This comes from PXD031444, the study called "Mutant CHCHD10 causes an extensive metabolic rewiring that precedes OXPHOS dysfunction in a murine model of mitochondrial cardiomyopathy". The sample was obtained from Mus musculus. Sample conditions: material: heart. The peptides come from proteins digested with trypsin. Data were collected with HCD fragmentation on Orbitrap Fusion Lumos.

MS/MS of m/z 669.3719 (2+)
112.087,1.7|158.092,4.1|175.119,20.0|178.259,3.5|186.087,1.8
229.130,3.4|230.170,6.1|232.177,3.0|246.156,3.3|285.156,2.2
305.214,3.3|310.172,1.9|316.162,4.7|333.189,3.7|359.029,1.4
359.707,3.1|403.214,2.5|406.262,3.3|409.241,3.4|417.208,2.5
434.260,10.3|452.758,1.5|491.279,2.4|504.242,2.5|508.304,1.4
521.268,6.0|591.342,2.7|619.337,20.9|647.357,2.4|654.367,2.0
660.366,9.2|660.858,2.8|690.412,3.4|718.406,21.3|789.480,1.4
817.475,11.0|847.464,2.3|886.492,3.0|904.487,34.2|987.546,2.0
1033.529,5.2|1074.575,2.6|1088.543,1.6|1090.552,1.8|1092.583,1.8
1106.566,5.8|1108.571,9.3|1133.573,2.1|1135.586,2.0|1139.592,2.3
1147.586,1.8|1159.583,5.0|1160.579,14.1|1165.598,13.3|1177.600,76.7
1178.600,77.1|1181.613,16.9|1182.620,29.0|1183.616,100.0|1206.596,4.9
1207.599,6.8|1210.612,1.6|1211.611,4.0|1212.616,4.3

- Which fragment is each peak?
  y1 +R = 175.119; y2 +A = 246.156; y3 +S = 333.189; y5 +ST = 521.268; y8 +QVV = 847.464; y9 +G = 904.487; b1 +[TMTpro]-E = 434.260; b2 +G = 491.279; b3 +Q = 619.337; b4 +V = 718.406; b5 +V = 817.475; b8 +STS = 1092.583; y1-NH3 = 158.092; y2-NH3 = 229.130; y3-NH3 = 316.162; y4-NH3 = 417.208; y5-NH3 = 504.242; b6-H2O = 886.492; b7-H2O = 987.546; b8-H2O = 1074.575; a1 = 406.262; a3 = 591.342; a4 = 690.412; a5 = 789.480; precursor-H2O++ = 660.366; precursor-NH3++ = 660.858; int. GQV = 285.156; immonium R-NH3 = 112.087; cleaved tag = 305.214

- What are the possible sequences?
  [TMTpro]-EGQVVSTSAR, confident